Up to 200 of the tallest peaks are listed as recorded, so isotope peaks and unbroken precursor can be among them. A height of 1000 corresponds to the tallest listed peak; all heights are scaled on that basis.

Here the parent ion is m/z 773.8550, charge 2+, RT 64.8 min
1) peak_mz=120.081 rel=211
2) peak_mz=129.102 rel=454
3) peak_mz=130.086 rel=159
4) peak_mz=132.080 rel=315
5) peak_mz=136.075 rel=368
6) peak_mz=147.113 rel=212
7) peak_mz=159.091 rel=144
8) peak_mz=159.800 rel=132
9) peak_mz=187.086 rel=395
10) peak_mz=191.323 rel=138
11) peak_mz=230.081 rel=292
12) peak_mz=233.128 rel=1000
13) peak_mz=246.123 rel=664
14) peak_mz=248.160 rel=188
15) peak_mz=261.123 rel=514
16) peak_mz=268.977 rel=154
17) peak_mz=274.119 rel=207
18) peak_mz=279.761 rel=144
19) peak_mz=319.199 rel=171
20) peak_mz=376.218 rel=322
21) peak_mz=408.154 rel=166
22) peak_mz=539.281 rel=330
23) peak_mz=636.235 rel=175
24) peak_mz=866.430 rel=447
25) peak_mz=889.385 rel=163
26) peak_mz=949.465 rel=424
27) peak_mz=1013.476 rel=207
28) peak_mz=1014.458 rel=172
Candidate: SWPYM[Oxidation]GGNVYGATK
Probability correct: 99%
Formula: C70H99N17O21S; Backbone bonds with an ion: 8 of 13; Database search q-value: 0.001; Source protein: NADP-dependent L-serine/L-allo-threonine dehydrogenase (ydfG, B4EVX9); Protein positions: 138-151; Measured neutral mass: 1545.695 Da; Specificity: one end was not made by the enzyme
Ion assignments: 129.102 [y1-H2O], 130.086 [y1-NH3], 136.075 [imm Y], 147.113 [y1], 159.091 [imm W], 233.128 [internal-PY-CO], 246.123 [a2], 248.160 [y2], 261.123 [internal-PY], 274.119 [b2], 319.199 [y3], 376.218 [y4], 539.281 [y5], 866.430 [y9], 1013.476 [y10]

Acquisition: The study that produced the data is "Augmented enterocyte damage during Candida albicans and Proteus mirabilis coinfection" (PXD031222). Species in the dataset: Candida albicans and Proteus mirabilis HI4320. The sample: strain: HI4320; medium: KBM cell culture medium; treatment: none (unconditioned medium); time: 5 h. Proteolysis: trypsin. The peptides were measured on Q Exactive HF.